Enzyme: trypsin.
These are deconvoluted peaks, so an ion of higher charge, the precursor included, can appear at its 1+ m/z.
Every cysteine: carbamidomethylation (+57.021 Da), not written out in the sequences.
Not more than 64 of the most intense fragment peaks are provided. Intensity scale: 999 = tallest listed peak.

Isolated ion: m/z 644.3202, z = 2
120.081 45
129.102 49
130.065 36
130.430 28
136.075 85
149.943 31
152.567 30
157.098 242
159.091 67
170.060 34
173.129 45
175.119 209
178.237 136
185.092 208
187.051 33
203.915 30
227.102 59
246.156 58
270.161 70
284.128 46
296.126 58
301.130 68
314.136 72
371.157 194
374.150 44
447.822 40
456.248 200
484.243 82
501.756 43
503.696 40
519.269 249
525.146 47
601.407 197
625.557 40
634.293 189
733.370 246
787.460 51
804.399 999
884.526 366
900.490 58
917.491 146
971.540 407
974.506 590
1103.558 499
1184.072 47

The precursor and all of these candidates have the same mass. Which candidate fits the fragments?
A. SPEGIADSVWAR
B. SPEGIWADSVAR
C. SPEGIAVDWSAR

The answer is SPEGIAVDWSAR, option C. Matched b and y ions stand at 11 for A, 10 for B and 13 for C.

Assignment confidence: 99%
Interpreted peaks: 175.119 is y1 | 246.156 is y2 | 519.269 is y4 | 634.293 is y5 | 733.370 is y6 | 804.399 is y7 | 917.491 is y8 | 974.506 is y9 | 1103.558 is y10 | 185.092 is b2 | 314.136 is b3 | 371.157 is b4 | 484.243 is b5 | 296.126 is b3-H2O | 157.098 is a2 | 456.248 is a5 | 227.102 is internal PE | 159.091 is imm W